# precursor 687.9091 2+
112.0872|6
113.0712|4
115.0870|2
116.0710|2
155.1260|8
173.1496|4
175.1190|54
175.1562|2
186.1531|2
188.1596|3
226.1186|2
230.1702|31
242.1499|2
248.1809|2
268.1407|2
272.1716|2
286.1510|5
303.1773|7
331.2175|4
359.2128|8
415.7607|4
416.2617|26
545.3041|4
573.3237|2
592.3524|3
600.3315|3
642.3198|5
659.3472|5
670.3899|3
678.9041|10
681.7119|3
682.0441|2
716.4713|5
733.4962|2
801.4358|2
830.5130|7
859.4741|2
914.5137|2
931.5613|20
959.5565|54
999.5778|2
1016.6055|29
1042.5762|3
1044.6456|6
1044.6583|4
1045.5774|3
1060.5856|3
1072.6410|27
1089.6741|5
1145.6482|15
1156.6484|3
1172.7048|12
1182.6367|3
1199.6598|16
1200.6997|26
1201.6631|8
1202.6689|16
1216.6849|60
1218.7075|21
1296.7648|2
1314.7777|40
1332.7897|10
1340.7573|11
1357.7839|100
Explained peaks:
y1 +R	175.1190
y2 +Q	303.1773
y3 +I	416.2617
y4 +E	545.3041
y5 +N	659.3472
y6 +K[+229.1629]	1016.6055
b1 +[+229.1629]-E	359.2128
b2 +K[+229.1629]	716.4713
b3 +N	830.5130
b4 +E	959.5565
b5 +I	1072.6410
b6 +Q	1200.6997
y2-NH3	286.1510
y5-NH3	642.3198
y6-NH3	999.5778
a1	331.2175
a4	931.5613
a5	1044.6456
a6	1172.7048
precursor-H2O(2+)	678.9041
imm R-NH3	112.0872
whole tag	230.1702
Sequences that fit:
- [+229.1629]-EK[+229.1629]NEIQR (99%)
Molecular formula: C53[13C]8H105N15[15N]2O18 | Calculated mass: 1373.8033 Da | Precursor error: +0.3 ppm | Matched intensity: 48% | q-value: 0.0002 | Observed mass: 1373.804 Da

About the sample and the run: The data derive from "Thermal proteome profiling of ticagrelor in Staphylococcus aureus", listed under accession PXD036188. Species sampled: Staphylococcus aureus. Conditions of this sample: tmt mix: ticagrelor doses and temperatures (2D thermal proteome profiling). The proteins had been digested by trypsin. The instrument in this experiment was Q Exactive.